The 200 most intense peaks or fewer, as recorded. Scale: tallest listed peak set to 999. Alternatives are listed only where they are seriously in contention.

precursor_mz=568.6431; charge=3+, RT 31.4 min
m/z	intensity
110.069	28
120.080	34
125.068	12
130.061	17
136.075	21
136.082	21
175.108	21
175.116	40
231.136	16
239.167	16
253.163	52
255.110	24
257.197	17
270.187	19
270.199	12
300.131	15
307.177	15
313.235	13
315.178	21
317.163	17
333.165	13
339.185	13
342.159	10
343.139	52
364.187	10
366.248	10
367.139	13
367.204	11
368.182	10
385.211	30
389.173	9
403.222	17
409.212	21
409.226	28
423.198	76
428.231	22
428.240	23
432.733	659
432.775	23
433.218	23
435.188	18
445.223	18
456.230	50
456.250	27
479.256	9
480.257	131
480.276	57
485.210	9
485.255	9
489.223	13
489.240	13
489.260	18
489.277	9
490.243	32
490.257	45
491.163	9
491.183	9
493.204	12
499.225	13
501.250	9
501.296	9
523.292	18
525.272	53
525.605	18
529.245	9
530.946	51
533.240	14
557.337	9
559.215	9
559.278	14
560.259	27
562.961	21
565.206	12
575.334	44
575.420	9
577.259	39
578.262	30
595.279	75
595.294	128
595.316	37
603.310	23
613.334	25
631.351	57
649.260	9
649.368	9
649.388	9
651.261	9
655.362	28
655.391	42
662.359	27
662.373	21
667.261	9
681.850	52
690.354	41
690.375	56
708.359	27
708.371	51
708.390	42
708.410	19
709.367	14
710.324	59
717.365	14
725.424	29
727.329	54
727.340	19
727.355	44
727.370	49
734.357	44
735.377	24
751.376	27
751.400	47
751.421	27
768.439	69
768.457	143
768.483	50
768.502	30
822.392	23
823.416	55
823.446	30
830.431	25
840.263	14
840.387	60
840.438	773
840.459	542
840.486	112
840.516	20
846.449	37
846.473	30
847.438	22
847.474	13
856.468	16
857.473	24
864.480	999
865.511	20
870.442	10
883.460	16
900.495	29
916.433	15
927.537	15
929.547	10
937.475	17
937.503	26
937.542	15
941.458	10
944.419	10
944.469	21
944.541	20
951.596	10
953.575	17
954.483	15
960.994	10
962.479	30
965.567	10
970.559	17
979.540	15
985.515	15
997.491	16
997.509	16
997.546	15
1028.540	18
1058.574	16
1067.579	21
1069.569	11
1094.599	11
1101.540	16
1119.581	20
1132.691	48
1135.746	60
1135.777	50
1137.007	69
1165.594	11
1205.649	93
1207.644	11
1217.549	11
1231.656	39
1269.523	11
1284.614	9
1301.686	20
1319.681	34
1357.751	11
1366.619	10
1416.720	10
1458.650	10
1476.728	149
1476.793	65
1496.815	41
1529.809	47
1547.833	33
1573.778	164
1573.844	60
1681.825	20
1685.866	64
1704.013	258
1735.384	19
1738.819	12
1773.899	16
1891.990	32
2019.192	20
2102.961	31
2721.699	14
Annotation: 864.480 (y7), 840.438 (b7), 432.733 (y7^2), 1573.778 (y13-NH3), 1476.728 (y12-NH3), 480.257 (y4), 595.279 (y5), 823.416 (b7-NH3), 343.139 (internal PNM), 681.850 (y11-NH3^2), 530.946 (y13^3), 456.230 (b4), 1529.809 (b13), 490.257 (y8^2), 734.357 (y6-NH3), 727.355 (internal PNMLRD), 708.390 (b6-NH3), 690.354 (y11^2), 175.116 (y1), 577.259 (y5-H2O), 1231.656 (y10-NH3), 846.449 (y7-H2O), 120.080 (imm(F)), 490.243 (internal RDAF), 578.262 (y5-H2O M+1), 962.479 (y8-NH3), 725.424 (b6), 409.226 (y3), 751.376 (y6), 456.250 (internal LRDA), 428.231 (a4), 847.438 (y7-NH3), 562.961 (prec-NH3^3), 307.177 (b3-H2O), 559.278 (y9-H2O^2), 1207.644 (b10-NH3), 367.204 (y6-H2O^2)
Sequence: LPNMLRDLRDAFSR [near certain, 99%]
Formula: C73H122N24O21S
Calculated monoisotopic mass: 1702.8937 Da
Precursor error: +8.1 ppm
Matched intensity: 45%
Cleavages seen: 10 of 13
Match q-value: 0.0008
Protein's organism: Homo sapiens

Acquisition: The sample under study is from Homo sapiens. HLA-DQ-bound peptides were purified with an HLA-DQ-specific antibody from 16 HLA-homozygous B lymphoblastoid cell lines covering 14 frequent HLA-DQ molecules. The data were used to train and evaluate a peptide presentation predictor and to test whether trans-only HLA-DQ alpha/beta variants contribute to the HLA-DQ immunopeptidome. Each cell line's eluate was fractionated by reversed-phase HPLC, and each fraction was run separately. Sample details: run type: fraction series; strain: IHW09063; material: HLA-homozygous B lymphoblastoid cells; medium: RPMI with 15% fetal bovine serum and sodium pyruvate; extract: HLA-DQ-bound peptides (SPVL3 antibody affinity eluate); fraction: RP-HPLC fraction 25. There was no protease digestion in this experiment. Analysis was carried out on TripleTOF 5600.